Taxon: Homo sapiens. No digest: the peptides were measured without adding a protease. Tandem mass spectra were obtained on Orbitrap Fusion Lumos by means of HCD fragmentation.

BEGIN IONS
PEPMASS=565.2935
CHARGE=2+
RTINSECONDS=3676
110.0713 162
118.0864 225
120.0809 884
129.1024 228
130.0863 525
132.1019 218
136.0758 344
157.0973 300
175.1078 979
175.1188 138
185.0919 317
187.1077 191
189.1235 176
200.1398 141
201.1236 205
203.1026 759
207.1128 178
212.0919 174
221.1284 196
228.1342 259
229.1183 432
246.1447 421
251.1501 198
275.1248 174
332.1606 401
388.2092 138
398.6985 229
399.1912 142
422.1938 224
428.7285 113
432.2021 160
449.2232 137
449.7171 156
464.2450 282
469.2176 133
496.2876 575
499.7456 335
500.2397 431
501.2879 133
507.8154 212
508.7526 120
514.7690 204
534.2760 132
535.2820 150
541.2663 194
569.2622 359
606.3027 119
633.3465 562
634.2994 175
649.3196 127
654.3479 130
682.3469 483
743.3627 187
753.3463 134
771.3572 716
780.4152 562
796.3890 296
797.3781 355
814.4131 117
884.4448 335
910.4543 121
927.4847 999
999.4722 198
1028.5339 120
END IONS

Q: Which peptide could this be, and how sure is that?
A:
1. TTFFHHINL (99%)

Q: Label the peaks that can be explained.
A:
132.1019 → y1
246.1447 → y2
496.2876 → y4
633.3465 → y5
780.4152 → y6
927.4847 → y7
464.2450 → y7^2
1028.5339 → y8
514.7690 → y8^2
203.1026 → b2
634.2994 → b5
771.3572 → b6
884.4448 → b7
499.7456 → b8^2
228.1342 → y2-18
229.1183 → y2-17
910.4543 → y7-17
185.0919 → b2-18
332.1606 → b3-18
753.3463 → b6-18
175.1078 → a2
606.3027 → a5
743.3627 → a6
251.1501 → int. HI
275.1248 → int. HH
388.2092 → int. HHI
422.1938 → int. FHH
432.2021 → int. FFH
569.2622 → int. FFHH
110.0713 → imm. H
120.0809 → imm. F

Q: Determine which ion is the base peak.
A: Identity of m/z 927.4847: y7 - the last 7 residues (FFHHINL), charge 1+.

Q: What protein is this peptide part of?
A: MOB kinase activator 2 (MOB2, Q70IA6), residues 61 to 69.

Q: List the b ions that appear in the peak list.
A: b2, b5, b6, b7 and b8.

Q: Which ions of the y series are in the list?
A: y1, y2, y4, y5, y6, y7 and y8.